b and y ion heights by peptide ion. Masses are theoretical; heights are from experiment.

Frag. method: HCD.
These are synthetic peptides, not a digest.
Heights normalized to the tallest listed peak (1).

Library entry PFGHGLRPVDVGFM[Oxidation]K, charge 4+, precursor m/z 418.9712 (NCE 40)
147.113=0.552 y1
220.108=0.309 b4^2
221.112=0.061 y3^2
245.128=0.221 b2
248.619=0.055 b5^2
255.810=0.055 b7^3
294.148=0.485 y2
302.150=0.159 b3
305.161=0.036 b6^2
321.184=0.040 b9^3
359.526=0.355 b10^3
383.211=0.204 b7^2
412.225=0.032 y11^3
431.738=0.077 b8^2
439.209=0.084 b4
441.217=0.123 y3
457.912=0.058 y12^3
481.272=0.147 b9^2
496.230=0.072 b5
498.238=0.287 y4
538.785=1.000 b10^2
588.320=0.033 b11^2
597.307=0.052 y5
609.314=0.049 b6
616.830=0.133 b12^2
617.834=0.058 y11^2
765.415=0.057 b7
961.537=0.026 b9
1076.564=0.057 b10
1232.653=0.041 b12

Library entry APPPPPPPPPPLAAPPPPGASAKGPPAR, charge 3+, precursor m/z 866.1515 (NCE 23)
169.097=0.020 b2
266.150=0.015 b3
363.203=0.020 b4
460.255=0.009 b5
497.283=0.005 y5
553.309=0.079 y12^2
557.308=0.007 b6
601.836=0.105 y13^2
650.362=1.000 y14^2
654.361=0.006 b7
685.881=0.041 y15^2
972.047=0.013 y21^2
1008.559=0.016 y11
1020.573=0.015 y22^2
1069.099=0.028 y23^2
1105.611=0.040 y12
1117.626=0.027 y24^2
1166.152=0.017 y25^2
1202.664=0.089 y13
1214.679=0.006 y26^2
1226.693=0.008 b13
1297.730=0.057 b14
1299.717=0.122 y14

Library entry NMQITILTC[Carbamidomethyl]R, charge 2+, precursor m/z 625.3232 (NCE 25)
175.119=0.114 y1
246.091=0.266 b2
335.150=0.062 y2
374.149=0.664 b3
436.197=0.313 y3
487.233=0.163 b4
502.781=0.105 y8^2
549.281=0.497 y4
568.302=0.079 y9^2
588.281=0.082 b5
662.365=0.231 y5
701.365=0.062 b6
763.413=1.000 y6
876.497=0.738 y7
1004.556=0.687 y8

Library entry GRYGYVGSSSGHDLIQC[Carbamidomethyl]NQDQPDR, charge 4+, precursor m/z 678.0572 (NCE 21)
175.119=0.053 y1
194.103=0.033 y3^2
258.132=0.013 y4^2
290.146=0.020 y2
315.646=0.013 y5^2
348.677=0.026 b6^2
377.188=0.010 b7^2
377.193=0.010 b3
379.675=0.045 y6^2
387.199=0.521 y3
420.704=0.024 b8^2
436.696=0.056 y7^2
464.220=0.007 b9^2
479.557=0.008 b14^3
515.257=0.196 y4
516.712=0.111 y8^2
517.251=0.044 b15^3
559.938=0.081 b16^3
580.741=0.088 y9^2
597.278=0.037 b5
604.776=0.009 b12^2
613.281=0.085 b17^3
630.284=0.426 y5
637.283=0.009 y10^2
651.295=0.078 b18^3
662.289=0.049 b13^2
693.982=0.246 b19^3
696.346=0.046 b6
718.831=0.437 b14^2
732.324=0.077 b20^3
753.368=0.021 b7
758.343=0.154 y6
759.338=0.063 y20^3
775.373=1.000 b15^2
839.403=0.664 b16^2
840.400=0.297 b8
845.703=0.006 b23^3
872.386=0.121 y7
919.418=0.144 b17^2
935.411=0.013 y16^2
976.439=0.089 b18^2
978.927=0.007 y17^2
1007.438=0.028 y18^2
1032.416=0.110 y8
1040.469=0.030 b19^2
1097.982=0.033 b20^2
1160.475=0.009 y9
1162.011=0.016 b21^2

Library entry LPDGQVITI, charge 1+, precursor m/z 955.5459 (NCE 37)
211.144=0.251 b2
233.150=0.159 y2
326.171=0.233 b3
383.193=0.206 b4
511.251=1.000 b5
610.320=0.517 b6

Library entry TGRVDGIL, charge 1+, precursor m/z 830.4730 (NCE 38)
159.076=0.226 b2
315.178=0.430 b3
414.246=0.055 b4
529.273=1.000 b5
586.294=0.194 b6
699.378=0.110 b7

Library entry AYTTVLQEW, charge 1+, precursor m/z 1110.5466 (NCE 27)
205.097=0.345 y1
235.108=0.190 b2
334.140=0.347 y2
336.155=0.215 b3
437.203=0.307 b4
462.198=0.348 y3
536.271=1.000 b5
575.282=0.466 y4
649.356=0.520 b6
674.351=0.093 y5
777.414=0.263 b7
876.446=0.027 y7
906.457=0.448 b8

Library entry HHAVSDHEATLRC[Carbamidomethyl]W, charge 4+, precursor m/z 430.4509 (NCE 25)
138.066=0.090 b2^2
173.585=0.072 b3^2
205.097=0.133 y1
223.119=0.155 b4^2
261.118=0.005 y3^2
262.121=0.221 b7^3
266.635=0.050 b5^2
275.125=0.673 b2
305.135=1.000 b8^3
317.660=0.040 y4^2
324.148=0.095 b6^2
328.814=0.532 b9^3
346.162=0.498 b3
362.497=0.085 b10^3
365.128=0.131 y2
368.184=0.077 y5^2
392.678=0.585 b7^2
403.703=0.035 y6^2
425.524=0.006 y10^3
445.231=0.065 b4
452.225=0.227 b12^3
457.199=0.379 b8^2
458.547=0.007 y11^3
468.224=0.007 y7^2
492.718=0.337 b9^2
505.569=0.260 b13^3
521.229=0.483 y3
527.912=0.017 y13^3
532.263=0.013 b5
536.753=0.127 y8^2
543.242=0.187 b10^2
594.267=0.040 y9^2
634.313=0.252 y4
637.783=0.545 y10^2
647.290=0.160 b6
687.317=0.069 y11^2
722.836=0.015 y12^2
735.361=0.288 y5
784.349=0.006 b7
806.398=0.239 y6
935.440=0.062 y7